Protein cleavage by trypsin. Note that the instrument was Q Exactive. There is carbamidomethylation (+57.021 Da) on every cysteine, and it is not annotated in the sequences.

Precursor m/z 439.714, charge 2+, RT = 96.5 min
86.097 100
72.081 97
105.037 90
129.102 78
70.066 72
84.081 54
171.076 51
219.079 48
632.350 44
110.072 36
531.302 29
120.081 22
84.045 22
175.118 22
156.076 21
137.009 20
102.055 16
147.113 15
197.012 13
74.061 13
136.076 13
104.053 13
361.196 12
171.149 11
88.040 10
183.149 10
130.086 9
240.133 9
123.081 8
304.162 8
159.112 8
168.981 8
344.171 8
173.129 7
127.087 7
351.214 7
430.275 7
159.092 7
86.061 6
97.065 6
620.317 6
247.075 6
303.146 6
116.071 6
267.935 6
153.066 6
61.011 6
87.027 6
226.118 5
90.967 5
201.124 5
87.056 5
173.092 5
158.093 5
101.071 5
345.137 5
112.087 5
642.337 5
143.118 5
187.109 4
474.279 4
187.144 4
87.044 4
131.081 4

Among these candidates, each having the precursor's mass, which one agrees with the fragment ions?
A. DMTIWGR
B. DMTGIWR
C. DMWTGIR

Candidate B. The b and y ions that match come to 4 for A, 6 for B and 3 for C.

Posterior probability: 99%
Fragment assignments:
- y1, 175.118
- y2, 361.196
- y3, 474.279
- y4, 531.302
- y5, 632.350
- b2, 247.075
- y1-NH3, 158.093
- y2-NH3, 344.171
- a1, 88.040
- a2, 219.079
- imm. T, 74.061
- imm. L/I, 86.097
- imm. M, 104.053
- imm. R-NH3, 112.087
- imm. W, 159.092